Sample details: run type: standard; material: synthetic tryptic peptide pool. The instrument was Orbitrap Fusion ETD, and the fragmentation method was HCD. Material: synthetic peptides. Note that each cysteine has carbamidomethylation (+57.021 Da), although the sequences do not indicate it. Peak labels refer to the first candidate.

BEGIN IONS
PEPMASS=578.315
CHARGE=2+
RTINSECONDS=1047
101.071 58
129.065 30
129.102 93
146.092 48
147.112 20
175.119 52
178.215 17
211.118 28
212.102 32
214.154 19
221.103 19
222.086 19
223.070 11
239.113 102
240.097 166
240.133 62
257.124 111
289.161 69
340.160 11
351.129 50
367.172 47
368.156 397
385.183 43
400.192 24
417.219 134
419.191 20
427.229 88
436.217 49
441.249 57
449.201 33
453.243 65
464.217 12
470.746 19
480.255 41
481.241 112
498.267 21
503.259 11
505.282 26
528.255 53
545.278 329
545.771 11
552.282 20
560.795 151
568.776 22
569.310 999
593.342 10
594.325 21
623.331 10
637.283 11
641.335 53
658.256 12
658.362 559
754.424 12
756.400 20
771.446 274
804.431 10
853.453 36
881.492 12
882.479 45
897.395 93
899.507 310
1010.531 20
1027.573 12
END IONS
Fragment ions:
* 569.310 = parent-H2O++
* 658.362 = y5+
* 368.156 = b3-NH3+
* 545.278 = y4+
* 899.507 = y7+
* 771.446 = y6+
* 240.097 = b2-NH3+
* 417.219 = y3+
* 481.241 = b4-NH3+
* 257.124 = b2+
* 239.113 = b2-H2O+
* 289.161 = y2+
* 101.071 = a1+
* 641.335 = y5-NH3+
* 528.255 = y4-NH3+
* 175.119 = y1+
* 367.172 = b3-H2O+
* 882.479 = y7-NH3+
* 385.183 = b3+
* 480.255 = b4-H2O+
* 400.192 = y3-NH3+
* 594.325 = b5-NH3+
* 498.267 = b4+
* 1010.531 = y8-NH3+
* 1027.573 = y8+
* 754.424 = y6-NH3+
* 593.342 = b5-H2O+
Call: QQQILQQNR - 0.99
PTMs: none; Formula: C47H82N18O16; Intensity explained: 77%; Neutral mass: 1154.615 Da; Specificity: one end was not made by the enzyme